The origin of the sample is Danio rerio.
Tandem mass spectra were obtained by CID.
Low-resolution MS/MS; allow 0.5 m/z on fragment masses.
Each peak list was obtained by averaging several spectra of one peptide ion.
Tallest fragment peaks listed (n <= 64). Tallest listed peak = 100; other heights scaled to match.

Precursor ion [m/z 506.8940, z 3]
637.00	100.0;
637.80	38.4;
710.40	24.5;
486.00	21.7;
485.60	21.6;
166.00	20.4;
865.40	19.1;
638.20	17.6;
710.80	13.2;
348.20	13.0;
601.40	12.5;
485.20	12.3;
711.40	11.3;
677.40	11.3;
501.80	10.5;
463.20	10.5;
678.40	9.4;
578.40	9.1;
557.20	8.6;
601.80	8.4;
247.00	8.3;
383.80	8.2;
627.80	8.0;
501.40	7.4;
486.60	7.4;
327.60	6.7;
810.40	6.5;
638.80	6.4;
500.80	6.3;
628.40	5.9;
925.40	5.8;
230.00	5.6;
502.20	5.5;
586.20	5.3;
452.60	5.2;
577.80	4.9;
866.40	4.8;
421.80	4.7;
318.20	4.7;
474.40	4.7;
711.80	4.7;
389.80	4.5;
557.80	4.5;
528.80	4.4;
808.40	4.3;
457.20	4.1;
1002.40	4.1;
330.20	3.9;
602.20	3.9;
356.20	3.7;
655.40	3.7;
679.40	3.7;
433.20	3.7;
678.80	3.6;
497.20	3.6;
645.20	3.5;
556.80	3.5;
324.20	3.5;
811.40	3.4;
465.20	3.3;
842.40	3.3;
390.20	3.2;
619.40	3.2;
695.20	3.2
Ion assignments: y4 at 348.20, y5 +D at 463.20, y6 +D at 578.40, y7 +V at 677.40, y8 +M at 808.40, y9 +G at 865.40, y9^2 at 433.20, y10 +H at 1002.40, y10^2 at 501.80, y12^2 +AQ at 601.40, y13^2 +A at 637.00, y14^2 +M(+15.99) at 710.40, b2 +VM(+15.99) at 247.00, b3 +A at 318.20, b7^2 at 356.20, b8 +M at 842.40, b8^2 at 421.80, b10^2 +VD at 528.80, y13-H2O^2 at 627.80, y9+i at 866.40
Best candidate: VM(+15.99)AAQHGMVDDGSGK (0.99)
Modifications: oxidation on M2
Elemental formula: C60H99N19O23S2
Calculated monoisotopic mass: 1517.6603 Da
Stretches of unproven order: A4-Q5, G12-K15